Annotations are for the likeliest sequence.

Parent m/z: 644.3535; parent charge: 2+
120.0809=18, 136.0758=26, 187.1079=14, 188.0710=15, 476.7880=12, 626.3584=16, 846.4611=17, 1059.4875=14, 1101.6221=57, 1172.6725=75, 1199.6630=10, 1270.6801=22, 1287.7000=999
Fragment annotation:
- 846.4611: y7+
- 1172.6725: y10+
- 476.7880: b9++
- 187.1079: a2+
- 1287.7000: p+
Ranking:
1. DVARGIAIRMW [90%]
Chemical formula: C57H94N18O14S; Monoisotopic mass: 1286.6918 Da; Bonds covered: 3 of 10; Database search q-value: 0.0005; Source protein: Rab3 GTPase-activating protein non-catalytic subunit (RAB3GAP2, Q9H2M9); Position in protein: 412-422; Neutral mass: 1286.692 Da; Residues the ladder does not order: V2-R4, G5-R9, M10-W11

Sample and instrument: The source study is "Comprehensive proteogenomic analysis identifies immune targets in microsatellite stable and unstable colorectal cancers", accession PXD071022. Sampled organism(s): Homo sapiens. Conditions of this sample: material: primary tumor tissue (large intestine); clinical group: colorectal adenocarcinoma; extract: HLA class I peptides (W6/32 immunoprecipitation). No protease step here; the peptides were measured undigested. The mass spectrometer used for acquisition was Orbitrap Ascend.